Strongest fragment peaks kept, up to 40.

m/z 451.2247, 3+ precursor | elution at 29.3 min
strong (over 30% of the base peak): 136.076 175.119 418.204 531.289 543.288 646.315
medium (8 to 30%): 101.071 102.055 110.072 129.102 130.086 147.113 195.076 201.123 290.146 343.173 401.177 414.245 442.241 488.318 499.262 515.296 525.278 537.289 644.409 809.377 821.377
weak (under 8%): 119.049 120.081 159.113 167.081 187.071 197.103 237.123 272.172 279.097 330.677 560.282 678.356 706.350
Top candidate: GREVTYDLQDR
Estimated probability: 99%
Precursor mass error: -0.4 ppm
Bond coverage: 8 of 10
From protein: glycine hydroxymethyltransferase (LOC127377667, A0A8C4H5R4)
Protein positions: 333-343
Species: Dicentrarchus labrax
Order not fixed by the main ion series: G1-E3
Fragment matches: 136.076 (Y immonium); 531.289 (y4+); 646.315 (y5+); 418.204 (y3+); 175.119 (y1+); 543.288 (b5+); 821.377 (b7+); 525.278 (b5-H2O+); 442.241 (b4+); 343.173 (b3+); 201.123 (int VT); 290.146 (y2+); 101.071 (Q immonium); 809.377 (y6+); 414.245 (a4+); 401.177 (y3-NH3+); 515.296 (a5+); 102.055 (E immonium); 279.097 (int YD); 706.350 (b6+); 678.356 (a6+); 197.103 (b2-NH3+)

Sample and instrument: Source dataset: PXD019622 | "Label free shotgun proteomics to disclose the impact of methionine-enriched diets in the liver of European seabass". Origin (species): Dicentrarchus labrax. Digest: trypsin. Mass spectrometer: Q Exactive.